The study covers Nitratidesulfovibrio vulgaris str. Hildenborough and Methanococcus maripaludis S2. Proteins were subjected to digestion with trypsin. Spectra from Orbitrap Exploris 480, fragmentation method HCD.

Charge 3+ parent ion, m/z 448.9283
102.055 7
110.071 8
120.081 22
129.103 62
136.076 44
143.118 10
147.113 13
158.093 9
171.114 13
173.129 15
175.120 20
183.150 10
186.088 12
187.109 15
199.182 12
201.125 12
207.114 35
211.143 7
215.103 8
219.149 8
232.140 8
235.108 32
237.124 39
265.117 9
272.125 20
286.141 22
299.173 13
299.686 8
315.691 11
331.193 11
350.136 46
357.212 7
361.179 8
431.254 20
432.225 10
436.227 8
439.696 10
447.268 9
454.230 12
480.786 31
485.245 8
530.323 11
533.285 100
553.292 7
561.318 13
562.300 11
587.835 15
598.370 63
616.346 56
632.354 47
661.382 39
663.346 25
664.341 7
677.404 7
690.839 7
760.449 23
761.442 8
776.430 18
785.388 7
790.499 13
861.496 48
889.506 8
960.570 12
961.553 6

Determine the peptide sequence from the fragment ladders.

For the precursor at m/z 448.9283 in charge state 3+, the neutral mass is 1343.763 Da.

y ladder, starting at 19.018 for water plus a proton, read from the C-terminus:
y1 175.120: +156.102 = R
y2 232.140: +57.020 = G
y4 436.227: +204.087 = tentatively F + G, order unknown
y5 533.285: +97.058 = P
y6 661.382: +128.097 = K
y7 760.449: +99.067 = V
y8 861.496: +101.047 = T
y9 960.570: +99.074 = V
Subtracting the last y ion from MH+: 384.20 = a gap, not read here

b series, N-terminal end first, starting from the mass of a proton (1.007):
b2 171.114: +170.107 = tentatively A + V, or G + L/I, order unknown
b3 286.141: +115.027 = D

Across the two ladders, b 286.141 to the complement of y 960.570: 99.07 = V

Reading, N- to C-terminus: {170.107}DVVTVKP{204.087}GR (unresolved stretches are given as masses).

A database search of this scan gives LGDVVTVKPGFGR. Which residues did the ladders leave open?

The gap of 170.107 is LG, calculated 170.106.
The gap of 204.087 is GF, calculated 204.090.
The peptide's calculated mass is 1343.756 Da.

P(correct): 0.99
Labelled peaks:
- 120.081: imm(F)
- 143.118: a2
- 158.093: y1-NH3
- 171.114: b2
- 175.120: y1
- 232.140: y2
- 272.125: int GDV
- 286.141: b3
- 331.193: y6++
- 431.254: y8++
- 436.227: y4
- 480.786: y9++
- 530.323: y10++
- 533.285: y5
- 587.835: y11++
- 616.346: y12++
- 661.382: y6
- 760.449: y7
- 861.496: y8
- 960.570: y9
Likely co-fragmented peptide: ILNRPVPIIITDKSGR, 4+, precursor 448.78. Ions: y4 447.268, y5 562.300, y6 663.346, y7 776.430, b7 790.499